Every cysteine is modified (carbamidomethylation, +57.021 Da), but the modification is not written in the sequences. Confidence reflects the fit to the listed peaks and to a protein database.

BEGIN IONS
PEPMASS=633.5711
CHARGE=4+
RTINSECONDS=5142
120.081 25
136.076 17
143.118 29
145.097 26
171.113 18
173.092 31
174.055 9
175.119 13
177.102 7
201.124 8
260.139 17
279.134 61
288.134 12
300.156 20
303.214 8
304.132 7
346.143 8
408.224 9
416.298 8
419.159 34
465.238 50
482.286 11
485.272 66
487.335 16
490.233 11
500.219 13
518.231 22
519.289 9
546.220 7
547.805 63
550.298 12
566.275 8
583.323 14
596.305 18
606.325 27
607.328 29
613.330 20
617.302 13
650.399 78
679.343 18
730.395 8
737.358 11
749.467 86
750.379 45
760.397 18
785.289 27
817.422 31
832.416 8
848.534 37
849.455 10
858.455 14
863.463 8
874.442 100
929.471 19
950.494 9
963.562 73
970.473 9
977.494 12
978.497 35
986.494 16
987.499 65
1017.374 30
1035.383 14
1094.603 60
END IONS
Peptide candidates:
1. AVEVQNKPM[+15.9949]IEW[+31.9898]ALGGFQPSGPK, 35%
Precursor neutral mass: 2530.255 Da
Fragment assignments: y5 at 485.272, y6 at 613.330, y7 at 760.397, y8 at 817.422, y9 at 874.442, b2 at 171.113, b3 at 300.156, b12++ at 737.358, y6-NH3 at 596.305, b8-NH3 at 849.455, a2 at 143.118, EW[+31.9898]A internal at 419.159, imm F at 120.081

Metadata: The sample was sourced from Homo sapiens. Sample conditions: material: recombinant DNMT3A1 (1-427) in complex with H3Kc36me2 nucleosomes; treatment: EDC/sulfo-NHS cross-linking; extract: gel bands above DNMT3A1 1-427, tryptic digest. Proteins were proteolysed with trypsin. Acquired on Orbitrap Fusion Lumos.